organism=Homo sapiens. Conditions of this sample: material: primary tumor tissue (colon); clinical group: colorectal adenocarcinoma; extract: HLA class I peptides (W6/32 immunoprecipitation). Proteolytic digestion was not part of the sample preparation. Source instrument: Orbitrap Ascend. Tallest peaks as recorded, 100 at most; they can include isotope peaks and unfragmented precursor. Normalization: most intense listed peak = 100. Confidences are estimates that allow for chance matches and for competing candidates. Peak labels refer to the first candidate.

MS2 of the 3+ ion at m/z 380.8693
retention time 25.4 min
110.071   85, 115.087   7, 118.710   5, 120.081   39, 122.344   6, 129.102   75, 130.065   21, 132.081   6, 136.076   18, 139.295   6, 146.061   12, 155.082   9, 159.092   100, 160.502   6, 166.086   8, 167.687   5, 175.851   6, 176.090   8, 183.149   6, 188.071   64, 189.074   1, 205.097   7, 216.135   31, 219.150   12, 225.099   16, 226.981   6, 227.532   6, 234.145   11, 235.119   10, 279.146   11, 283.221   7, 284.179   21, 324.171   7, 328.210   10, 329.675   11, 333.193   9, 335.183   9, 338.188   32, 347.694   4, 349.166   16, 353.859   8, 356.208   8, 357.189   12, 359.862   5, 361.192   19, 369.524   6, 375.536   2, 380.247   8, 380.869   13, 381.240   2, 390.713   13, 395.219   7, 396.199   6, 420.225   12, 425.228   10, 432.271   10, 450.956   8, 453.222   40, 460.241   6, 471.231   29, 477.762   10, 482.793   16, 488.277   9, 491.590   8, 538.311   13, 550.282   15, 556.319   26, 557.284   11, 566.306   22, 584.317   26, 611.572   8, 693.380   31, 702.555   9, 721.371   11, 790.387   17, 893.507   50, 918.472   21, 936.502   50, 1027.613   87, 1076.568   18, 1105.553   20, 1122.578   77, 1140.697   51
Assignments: y1 +W (205.10), y2 +K (333.19), y3 +S (420.23), y4 +H (557.28), y4++ (279.15), b3 +EAR (357.19), b4 +N (471.23), b5 +L (584.32), b6 +H (721.37), b6++ (361.19), b8 +SK (936.50), b4-H2O (453.22), b5-H2O (566.31), b8-NH3++ (460.24), a5 (556.32), a6 (693.38), prec+++ (380.87), H immonium (110.07), W immonium (159.09)
Matches:
* EARNLHSKW | confident
Theoretical neutral mass: 1139.5836 Da; Precursor error: +2.2 ppm; Share of listed intensity explained: 33%; Bond coverage: 6 of 8; Protein: Spectrin beta chain, non-erythrocytic 1 (SPTBN1, Q01082); Location: 1305-1313; Protein's organism: Homo sapiens; Observed mass: 1139.586 Da; Residues the ladder does not order: E1-R3